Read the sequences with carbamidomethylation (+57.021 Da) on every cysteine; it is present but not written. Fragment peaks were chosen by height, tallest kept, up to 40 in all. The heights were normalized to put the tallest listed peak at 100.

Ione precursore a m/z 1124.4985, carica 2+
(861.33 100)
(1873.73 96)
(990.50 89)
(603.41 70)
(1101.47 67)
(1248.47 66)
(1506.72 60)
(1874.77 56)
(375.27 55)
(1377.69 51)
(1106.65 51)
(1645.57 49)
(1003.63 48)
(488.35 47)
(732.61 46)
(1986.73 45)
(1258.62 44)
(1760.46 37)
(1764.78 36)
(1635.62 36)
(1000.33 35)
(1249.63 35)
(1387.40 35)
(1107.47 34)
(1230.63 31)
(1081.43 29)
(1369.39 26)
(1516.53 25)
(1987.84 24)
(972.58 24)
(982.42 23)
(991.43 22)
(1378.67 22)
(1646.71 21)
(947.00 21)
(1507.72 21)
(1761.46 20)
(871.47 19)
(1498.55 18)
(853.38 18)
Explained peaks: 861.33 is y7 | 1873.73 is b15 | 990.50 is y8 | 603.41 is y5 | 1248.47 is y10 | 1506.72 is y12 | 1874.77 is b15 iso1 | 375.27 is y3 | 1377.69 is y11 | 1645.57 is b13 | 1003.63 is y16++ | 488.35 is y4 | 732.61 is y6 | 1986.73 is b16 | 1258.62 is b10 | 1760.46 is b14 | 1764.78 is y14 | 1635.62 is y13 | 1000.33 is b8 | 1249.63 is y10 iso1 | 1387.40 is b11 | 1369.39 is b11-H2O | 1516.53 is b12 | 1987.84 is b16 iso1 | 972.58 is a8 or y8-H2O | 982.42 is b8-H2O | 991.43 is y8 iso1 | 1378.67 is y11 iso1 | 1646.71 is b13 iso1 | 947.00 is y15++ | 1507.72 is y12 iso1 | 1761.46 is b14 iso1 | 871.47 is b7 | 1498.55 is b12-H2O | 853.38 is b7-H2O
Call: ELLQEEEEEEEEEDILSR
Estimated probability: 99%
Mods: none
Theoretical neutral mass: 2246.9914 Da
Mass error: -4.0 ppm
Share of listed intensity explained: 87%
Backbone bonds with an ion: 14 of 17
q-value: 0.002
Taxon: Mus musculus
Precursor neutral mass: 2246.982 Da

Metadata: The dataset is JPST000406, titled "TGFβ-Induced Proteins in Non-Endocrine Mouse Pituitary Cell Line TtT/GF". The sample was taken from Mus musculus. Experimental condition: strain: TtT/GF; material: cultured cells; silac mix: vehicle (light) and TGFβ (heavy); fraction: fraction 13. For digestion, trypsin was used. Which instrument? LTQ Orbitrap. Fragments were measured at unit resolution, so match them within 0.5 m/z.